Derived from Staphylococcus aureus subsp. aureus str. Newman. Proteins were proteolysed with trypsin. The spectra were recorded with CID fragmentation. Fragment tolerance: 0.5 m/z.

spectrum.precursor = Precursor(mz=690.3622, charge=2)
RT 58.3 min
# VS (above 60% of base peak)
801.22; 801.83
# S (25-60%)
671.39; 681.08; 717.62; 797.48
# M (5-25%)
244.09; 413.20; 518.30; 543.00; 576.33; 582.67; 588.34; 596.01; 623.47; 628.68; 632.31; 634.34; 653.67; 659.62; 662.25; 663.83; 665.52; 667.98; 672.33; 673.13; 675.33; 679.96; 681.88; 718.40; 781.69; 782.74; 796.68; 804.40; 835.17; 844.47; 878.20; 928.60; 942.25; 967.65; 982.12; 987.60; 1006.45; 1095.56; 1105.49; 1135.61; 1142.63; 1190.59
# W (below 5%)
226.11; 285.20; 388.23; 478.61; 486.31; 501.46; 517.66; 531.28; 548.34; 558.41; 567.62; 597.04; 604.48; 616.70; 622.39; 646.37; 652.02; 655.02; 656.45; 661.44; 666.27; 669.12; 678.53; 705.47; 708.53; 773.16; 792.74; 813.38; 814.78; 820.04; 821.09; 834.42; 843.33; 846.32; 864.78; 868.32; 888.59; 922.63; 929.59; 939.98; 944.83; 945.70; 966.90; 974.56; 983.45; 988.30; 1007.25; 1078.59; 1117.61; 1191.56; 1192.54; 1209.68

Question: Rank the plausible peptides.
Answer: (+57.02)-LNQYESSLIQK
Estimated probability: 85%
Not ruled out: none in contention

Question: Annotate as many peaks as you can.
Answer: 285.20 b2; 388.23 y3; 413.20 b3; 501.46 y4; 576.33 b4; 588.34 y5; 675.33 y6; 681.08 p-H2O++; 804.40 y7; 967.65 y8; 1095.56 y9; 1105.49 b9; 1209.68 y10

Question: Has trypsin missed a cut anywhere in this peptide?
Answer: Missed cleavages: none.

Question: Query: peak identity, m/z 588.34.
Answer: That's y5 at m/z 588.34, in other words the last 5 residues (SLIQK), charge 1+.

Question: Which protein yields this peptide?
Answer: N5-carboxyaminoimidazole ribonucleotide mutase (purE, A0A0H3K7Y1), residues 141 to 151.

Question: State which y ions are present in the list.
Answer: y3, y4, y5, y6, y7, y8, y9 and y10.